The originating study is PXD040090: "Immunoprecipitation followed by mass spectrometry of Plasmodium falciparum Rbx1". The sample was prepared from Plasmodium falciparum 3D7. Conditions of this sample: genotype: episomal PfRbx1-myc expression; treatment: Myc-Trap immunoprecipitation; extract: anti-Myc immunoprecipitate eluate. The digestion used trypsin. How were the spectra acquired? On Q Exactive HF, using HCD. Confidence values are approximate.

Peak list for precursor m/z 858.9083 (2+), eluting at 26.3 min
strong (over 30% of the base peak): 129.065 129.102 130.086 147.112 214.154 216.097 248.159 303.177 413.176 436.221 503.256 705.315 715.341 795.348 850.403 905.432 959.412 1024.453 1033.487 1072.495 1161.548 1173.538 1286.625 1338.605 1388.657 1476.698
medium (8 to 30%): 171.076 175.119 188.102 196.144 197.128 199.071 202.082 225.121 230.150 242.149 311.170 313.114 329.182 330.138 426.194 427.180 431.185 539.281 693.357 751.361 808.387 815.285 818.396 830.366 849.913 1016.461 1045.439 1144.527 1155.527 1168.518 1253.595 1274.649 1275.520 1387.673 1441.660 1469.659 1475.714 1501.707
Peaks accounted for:
ion	m/z
y1-H2O	129.102
y1-NH3	130.086
y1	147.112
a2	188.102
b2-NH3	199.071
b2	216.097
y2-H2O	230.150
y2	248.159
int(NTL-H2O)	311.170
b3-NH3	313.114
int(NTL)	329.182
b3	330.138
b4-H2O	413.176
b4	431.185
y4	436.221
y7	693.357
y14²⁺	751.361
y8	808.387
precursor-NH3²⁺	850.403
y9	959.412
b9	1024.453
y10	1072.495
y11-H2O	1155.527
b11	1168.518
y11	1173.538
y12	1286.625
b13	1338.605
y13	1387.673
a14	1441.660
b14	1469.659
y14	1501.707
ID: TNNTLTIEDSGIGMTK and a sodium ion in place of a proton (+21.982 Da), position not fixed by the fragments (prob. 0.90)
Source protein: Heat shock protein 90 (PF3D7_0708400, Q8IC05); Protein positions: 71-86; Species: Plasmodium falciparum; Precursor neutral mass: 1715.802 Da